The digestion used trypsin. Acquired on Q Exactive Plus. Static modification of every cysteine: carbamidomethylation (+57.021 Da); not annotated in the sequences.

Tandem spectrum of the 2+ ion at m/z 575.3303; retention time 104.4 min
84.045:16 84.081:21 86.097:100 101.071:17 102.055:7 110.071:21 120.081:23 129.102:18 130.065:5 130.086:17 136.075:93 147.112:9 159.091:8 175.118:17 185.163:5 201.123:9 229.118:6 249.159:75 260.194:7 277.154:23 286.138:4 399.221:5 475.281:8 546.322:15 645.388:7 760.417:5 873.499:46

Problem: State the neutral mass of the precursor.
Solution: The calculation (m/z − 1.00728) × 2 returns 1148.646 Da.

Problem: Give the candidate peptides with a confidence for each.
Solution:
#1 YILDVASQIK 99%

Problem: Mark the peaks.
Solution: 86.10: immonium L/I; 136.08: immonium Y; 249.16: a2; 873.50: y8; 277.15: b2; 84.08: immonium K-NH3; 129.10: y1-H2O; 101.07: immonium Q; 130.09: y1-NH3; 84.05: immonium Q-NH3; 546.32: y5; 201.12: internal LD-CO; 147.11: y1; 475.28: y4; 260.19: y2; 645.39: y6; 229.12: internal LD; 760.42: y7; 399.22: internal LDVA; 286.14: internal DVA

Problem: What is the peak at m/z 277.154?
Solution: At m/z 277.154 the ion is b2, which denotes the first 2 residues (YI), charge 1+.

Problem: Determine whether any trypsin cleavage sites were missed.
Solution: Missed cleavages: none.

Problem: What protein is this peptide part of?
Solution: E1 ubiquitin-activating enzyme (PBANKA_1440700, A0A509AV22), residues 823 to 832.